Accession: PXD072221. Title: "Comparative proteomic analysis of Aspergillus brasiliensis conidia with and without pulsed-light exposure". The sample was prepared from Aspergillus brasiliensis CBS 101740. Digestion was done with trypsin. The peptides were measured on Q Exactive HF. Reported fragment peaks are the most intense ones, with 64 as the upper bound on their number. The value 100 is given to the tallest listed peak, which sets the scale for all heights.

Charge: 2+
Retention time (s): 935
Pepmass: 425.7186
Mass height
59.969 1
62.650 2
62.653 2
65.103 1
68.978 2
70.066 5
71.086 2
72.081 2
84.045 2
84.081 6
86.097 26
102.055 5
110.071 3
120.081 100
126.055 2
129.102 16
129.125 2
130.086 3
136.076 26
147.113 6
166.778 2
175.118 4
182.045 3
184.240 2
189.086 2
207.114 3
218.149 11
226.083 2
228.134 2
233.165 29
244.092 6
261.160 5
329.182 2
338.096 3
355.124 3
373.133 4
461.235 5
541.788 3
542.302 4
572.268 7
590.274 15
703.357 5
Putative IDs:
  FLENEAK	almost certain, 99%
Molecular formula: C38H59N9O13
Monoisotopic mass: 849.4232 Da
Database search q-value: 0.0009
Organism: Aspergillus brasiliensis
Observed mass: 849.423 Da
Order taken from the database: N4-E5
Ion assignments:
m/z 84.05: imm E-H2O
m/z 84.08: imm K-NH3
m/z 86.10: imm L/I
m/z 102.06: imm E
m/z 120.08: imm F
m/z 129.10: y1-H2O
m/z 130.09: y1-NH3
m/z 147.11: y1
m/z 218.15: y2
m/z 226.08: int(EN-H2O)
m/z 233.17: a2
m/z 244.09: int(EN)
m/z 261.16: b2
m/z 329.18: y3-H2O
m/z 355.12: int(ENE-H2O)
m/z 373.13: int(ENE)
m/z 461.24: y4
m/z 572.27: y5-H2O
m/z 590.27: y5
m/z 703.36: y6